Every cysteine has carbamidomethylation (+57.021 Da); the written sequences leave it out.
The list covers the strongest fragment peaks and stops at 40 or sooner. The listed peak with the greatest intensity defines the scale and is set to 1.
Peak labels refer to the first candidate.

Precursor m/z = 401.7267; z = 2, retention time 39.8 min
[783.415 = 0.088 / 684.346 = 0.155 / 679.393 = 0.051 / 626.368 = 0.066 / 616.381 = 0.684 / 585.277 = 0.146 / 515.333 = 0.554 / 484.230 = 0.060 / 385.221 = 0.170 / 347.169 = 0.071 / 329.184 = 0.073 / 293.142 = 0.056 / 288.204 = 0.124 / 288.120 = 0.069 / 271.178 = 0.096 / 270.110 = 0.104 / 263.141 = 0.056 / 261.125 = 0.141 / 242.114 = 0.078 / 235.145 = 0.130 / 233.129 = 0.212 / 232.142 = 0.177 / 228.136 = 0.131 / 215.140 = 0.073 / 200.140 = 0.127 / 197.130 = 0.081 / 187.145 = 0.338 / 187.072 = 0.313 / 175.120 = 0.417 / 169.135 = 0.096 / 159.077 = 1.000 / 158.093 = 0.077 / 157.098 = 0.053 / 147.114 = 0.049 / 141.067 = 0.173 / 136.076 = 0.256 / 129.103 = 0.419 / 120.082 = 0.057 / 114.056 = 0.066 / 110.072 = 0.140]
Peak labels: 175.120 [y1] | 288.204 [y2] | 515.333 [y4] | 616.381 [y5] | 187.072 [b2] | 288.120 [b3] | 158.093 [y1-NH3] | 271.178 [y2-NH3] | 385.221 [y3-NH3] | 270.110 [b3-H2O] | 159.077 [a2] | 187.145 [int TI-CO] | 197.130 [int TI-H2O] | 200.140 [int IN-CO] | 215.140 [int TI] | 228.136 [int IN] | 329.184 [int TIN]
Matches:
1. DATINIR | strong
Intensity explained: 61%
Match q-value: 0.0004
From protein: NADH dehydrogenase [ubiquinone] 1 beta subcomplex subunit 9 (CAALFM_C602740WA, A0A1D8PPZ0)
Residues: 39-45
Stretches of unproven order: D1-A2, I4-N5

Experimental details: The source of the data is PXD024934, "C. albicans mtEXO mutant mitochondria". The sample material stems from Candida albicans. Conditions of this sample: material: isolated mitochondria; extract: FASP trypsin digest. The proteins had been digested by trypsin. Data were collected with HCD fragmentation on LTQ Orbitrap Elite.